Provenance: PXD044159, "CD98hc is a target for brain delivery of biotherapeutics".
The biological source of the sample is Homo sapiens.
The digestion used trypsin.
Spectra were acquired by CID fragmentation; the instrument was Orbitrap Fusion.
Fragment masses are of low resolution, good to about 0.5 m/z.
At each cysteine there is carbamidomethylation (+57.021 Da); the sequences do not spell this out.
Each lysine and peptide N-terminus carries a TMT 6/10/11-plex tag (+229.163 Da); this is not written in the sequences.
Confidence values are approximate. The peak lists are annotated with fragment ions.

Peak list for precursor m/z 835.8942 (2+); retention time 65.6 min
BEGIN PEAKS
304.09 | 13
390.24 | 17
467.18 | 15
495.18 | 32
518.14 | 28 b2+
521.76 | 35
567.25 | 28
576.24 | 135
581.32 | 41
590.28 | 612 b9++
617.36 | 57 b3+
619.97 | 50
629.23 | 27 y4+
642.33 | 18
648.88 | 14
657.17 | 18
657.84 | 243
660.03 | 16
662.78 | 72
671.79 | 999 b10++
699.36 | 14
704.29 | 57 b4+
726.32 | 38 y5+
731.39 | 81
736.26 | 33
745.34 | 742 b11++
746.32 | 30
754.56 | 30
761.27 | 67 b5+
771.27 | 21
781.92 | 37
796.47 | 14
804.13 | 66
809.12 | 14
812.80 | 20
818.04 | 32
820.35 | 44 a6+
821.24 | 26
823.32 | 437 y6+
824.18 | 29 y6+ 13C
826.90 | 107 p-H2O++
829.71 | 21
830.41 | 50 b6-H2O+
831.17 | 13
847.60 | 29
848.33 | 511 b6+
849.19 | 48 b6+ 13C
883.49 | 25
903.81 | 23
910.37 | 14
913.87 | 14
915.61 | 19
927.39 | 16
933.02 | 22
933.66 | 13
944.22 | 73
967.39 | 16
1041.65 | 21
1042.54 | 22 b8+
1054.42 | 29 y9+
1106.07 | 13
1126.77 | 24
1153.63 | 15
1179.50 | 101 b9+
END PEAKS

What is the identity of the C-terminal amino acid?
Tyrosine, i.e. Y.

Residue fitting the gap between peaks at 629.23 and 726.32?
That is a gap of 97.09, so it matches proline (P) (residue mass 97.05).

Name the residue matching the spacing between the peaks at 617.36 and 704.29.
A gap of 86.93 fits serine (S), residue mass 87.03.

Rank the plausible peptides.
CQVSGSPPHYFY (confidence 0.99)

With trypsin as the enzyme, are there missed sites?
Zero missed sites.

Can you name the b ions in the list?
b2, b3, b4, b5, b6, b8, b9, b10 and b11.

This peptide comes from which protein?
Basement membrane-specific heparan sulfate proteoglycan core protein (HSPG2, P98160), residues 1698 to 1709.